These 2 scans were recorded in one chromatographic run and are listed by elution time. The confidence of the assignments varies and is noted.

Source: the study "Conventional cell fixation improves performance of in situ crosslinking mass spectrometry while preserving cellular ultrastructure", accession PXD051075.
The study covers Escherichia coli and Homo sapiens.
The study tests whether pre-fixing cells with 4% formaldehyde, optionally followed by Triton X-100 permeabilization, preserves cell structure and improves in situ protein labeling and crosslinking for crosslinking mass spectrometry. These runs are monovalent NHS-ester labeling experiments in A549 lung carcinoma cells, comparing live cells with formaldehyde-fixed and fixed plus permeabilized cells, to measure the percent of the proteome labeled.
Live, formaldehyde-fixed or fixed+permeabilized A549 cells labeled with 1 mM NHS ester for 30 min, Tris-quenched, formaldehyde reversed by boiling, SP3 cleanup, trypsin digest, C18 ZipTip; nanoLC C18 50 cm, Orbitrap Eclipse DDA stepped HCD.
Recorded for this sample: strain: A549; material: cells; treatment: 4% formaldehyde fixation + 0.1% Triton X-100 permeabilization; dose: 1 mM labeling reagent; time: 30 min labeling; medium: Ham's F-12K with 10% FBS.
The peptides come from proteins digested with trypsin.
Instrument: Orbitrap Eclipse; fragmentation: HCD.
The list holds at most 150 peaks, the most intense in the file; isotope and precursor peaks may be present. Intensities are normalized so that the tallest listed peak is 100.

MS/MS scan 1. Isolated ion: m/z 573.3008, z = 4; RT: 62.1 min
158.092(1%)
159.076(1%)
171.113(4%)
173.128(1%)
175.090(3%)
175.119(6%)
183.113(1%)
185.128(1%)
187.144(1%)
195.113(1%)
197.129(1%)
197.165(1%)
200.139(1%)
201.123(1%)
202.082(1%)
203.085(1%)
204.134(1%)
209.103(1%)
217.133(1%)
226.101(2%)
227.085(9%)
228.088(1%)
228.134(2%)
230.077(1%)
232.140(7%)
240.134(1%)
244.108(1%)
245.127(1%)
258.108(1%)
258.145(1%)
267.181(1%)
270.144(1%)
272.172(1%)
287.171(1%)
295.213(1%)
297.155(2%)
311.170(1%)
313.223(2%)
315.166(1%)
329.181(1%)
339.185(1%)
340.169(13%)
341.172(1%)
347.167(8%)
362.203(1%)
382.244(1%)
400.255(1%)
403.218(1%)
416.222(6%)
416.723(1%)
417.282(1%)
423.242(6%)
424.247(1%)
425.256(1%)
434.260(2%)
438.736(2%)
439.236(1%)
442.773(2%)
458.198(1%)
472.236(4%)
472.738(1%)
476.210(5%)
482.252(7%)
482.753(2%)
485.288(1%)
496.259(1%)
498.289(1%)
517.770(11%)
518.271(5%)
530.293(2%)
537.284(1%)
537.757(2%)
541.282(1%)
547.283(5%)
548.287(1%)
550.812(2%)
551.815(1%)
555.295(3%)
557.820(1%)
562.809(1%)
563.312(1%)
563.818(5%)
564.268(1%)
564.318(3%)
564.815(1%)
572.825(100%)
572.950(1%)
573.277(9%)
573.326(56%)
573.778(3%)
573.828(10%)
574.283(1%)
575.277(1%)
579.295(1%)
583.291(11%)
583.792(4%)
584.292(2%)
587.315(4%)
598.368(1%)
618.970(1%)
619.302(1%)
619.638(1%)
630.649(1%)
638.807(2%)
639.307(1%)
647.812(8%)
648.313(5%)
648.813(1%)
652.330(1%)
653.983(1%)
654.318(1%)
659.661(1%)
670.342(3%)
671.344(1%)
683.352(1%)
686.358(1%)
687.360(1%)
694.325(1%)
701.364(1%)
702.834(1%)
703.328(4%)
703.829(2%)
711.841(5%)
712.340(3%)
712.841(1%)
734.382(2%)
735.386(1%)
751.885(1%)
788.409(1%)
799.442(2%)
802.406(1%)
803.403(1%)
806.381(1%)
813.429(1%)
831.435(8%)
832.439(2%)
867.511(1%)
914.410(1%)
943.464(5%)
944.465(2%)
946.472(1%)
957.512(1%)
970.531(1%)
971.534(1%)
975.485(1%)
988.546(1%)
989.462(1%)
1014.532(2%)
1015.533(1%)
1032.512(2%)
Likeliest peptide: unidentified

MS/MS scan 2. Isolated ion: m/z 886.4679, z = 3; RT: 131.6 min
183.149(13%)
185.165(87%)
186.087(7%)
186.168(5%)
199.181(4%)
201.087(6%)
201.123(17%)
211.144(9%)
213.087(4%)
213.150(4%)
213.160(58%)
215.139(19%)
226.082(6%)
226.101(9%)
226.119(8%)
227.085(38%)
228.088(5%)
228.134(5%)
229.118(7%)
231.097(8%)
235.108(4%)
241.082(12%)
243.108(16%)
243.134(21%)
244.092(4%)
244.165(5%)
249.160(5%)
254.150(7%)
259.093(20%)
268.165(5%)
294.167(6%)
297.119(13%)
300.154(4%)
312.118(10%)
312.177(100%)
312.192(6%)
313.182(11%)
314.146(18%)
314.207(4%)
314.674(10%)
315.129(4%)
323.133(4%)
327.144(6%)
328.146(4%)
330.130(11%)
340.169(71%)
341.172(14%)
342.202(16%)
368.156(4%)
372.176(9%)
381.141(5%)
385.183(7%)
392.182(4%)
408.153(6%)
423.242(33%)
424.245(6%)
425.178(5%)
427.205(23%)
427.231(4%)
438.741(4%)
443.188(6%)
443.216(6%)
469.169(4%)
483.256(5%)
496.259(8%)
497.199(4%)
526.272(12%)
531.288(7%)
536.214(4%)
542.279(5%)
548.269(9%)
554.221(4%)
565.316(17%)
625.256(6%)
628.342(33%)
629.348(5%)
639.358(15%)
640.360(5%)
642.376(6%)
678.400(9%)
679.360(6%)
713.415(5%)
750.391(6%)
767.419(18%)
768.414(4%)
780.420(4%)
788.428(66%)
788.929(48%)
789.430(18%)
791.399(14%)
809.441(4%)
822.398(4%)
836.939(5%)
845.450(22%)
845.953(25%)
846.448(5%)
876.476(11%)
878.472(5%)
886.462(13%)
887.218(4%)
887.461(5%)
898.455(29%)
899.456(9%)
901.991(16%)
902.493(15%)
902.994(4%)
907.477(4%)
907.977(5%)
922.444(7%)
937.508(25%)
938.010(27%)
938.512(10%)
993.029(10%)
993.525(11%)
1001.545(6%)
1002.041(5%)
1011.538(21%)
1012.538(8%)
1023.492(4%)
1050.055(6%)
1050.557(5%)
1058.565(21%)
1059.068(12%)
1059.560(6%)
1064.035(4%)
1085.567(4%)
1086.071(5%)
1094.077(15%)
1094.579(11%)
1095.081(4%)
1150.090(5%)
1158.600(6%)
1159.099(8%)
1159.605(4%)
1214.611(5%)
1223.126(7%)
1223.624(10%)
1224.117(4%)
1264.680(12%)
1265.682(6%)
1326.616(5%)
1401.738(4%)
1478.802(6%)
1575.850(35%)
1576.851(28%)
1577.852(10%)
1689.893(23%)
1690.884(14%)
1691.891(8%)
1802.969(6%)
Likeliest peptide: EVTGVSAPTVTVFISSSLNTFRSEK at M+1
Posterior probability: 0.25
Competing matches: EIIFTSGATESNNIAIKGVARFYR (confidence 0.25); none of these (confidence 0.50)
Peak assignments under the best match: b16 (1575.85) | b16 M+1 (1576.85) | y6 (767.42) | a2 (201.12) | b16 M+2 (1577.85) | b2 (229.12) | y6-NH3 (750.39) | y20^2+ (1086.07) | y16^2+ (907.98) | b14 (1401.74)